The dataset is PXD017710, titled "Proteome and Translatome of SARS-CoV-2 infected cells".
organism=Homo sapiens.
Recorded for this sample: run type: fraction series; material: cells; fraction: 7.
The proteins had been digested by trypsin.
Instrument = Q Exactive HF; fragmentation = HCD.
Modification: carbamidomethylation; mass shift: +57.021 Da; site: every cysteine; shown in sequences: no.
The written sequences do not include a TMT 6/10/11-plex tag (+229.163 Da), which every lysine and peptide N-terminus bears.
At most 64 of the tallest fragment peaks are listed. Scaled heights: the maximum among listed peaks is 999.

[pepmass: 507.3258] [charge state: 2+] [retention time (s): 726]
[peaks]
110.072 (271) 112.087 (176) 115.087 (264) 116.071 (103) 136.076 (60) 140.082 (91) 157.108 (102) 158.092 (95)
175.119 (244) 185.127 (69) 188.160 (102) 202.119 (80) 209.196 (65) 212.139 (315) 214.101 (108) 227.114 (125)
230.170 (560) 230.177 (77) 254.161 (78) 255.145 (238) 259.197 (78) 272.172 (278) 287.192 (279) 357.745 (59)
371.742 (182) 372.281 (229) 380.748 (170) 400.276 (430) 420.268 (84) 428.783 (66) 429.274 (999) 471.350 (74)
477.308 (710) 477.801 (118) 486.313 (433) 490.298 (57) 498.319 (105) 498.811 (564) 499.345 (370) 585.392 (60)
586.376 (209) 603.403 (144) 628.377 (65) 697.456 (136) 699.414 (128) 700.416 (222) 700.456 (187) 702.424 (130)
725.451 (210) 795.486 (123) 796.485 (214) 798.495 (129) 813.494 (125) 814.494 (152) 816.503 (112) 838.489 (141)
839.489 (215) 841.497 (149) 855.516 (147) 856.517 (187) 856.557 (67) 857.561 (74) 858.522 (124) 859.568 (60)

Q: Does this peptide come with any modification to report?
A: Nope.

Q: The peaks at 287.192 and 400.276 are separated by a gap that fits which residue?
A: The distance between the peaks is 113.084, which fits the residue mass of leucine or isoleucine (L/I), 113.084.

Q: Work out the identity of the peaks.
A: 112.087 R-NH3 immonium, 157.108 y1-H2O, 158.092 y1-NH3, 175.119 y1, 230.170 intact tag, 254.161 y2-H2O, 255.145 y2-NH3, 259.197 a1, 272.172 y2, 287.192 b1, 371.742 b5^2+, 372.281 a2, 400.276 b2, 420.268 b6^2+, 471.350 a3, 498.319 precursor-H2O^2+, 498.811 precursor-NH3^2+, 499.345 b3, 586.376 b4, 725.451 b5-NH3

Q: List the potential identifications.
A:
- GIVSRPR (prob. 0.98)

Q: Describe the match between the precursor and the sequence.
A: Using the theoretical m/z of 507.3245, one obtains an error of +2.6 ppm.

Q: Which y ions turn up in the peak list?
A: y1 and y2.

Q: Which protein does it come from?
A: Uridine 5'-monophosphate synthase (UMPS, P11172), residues 42 to 48.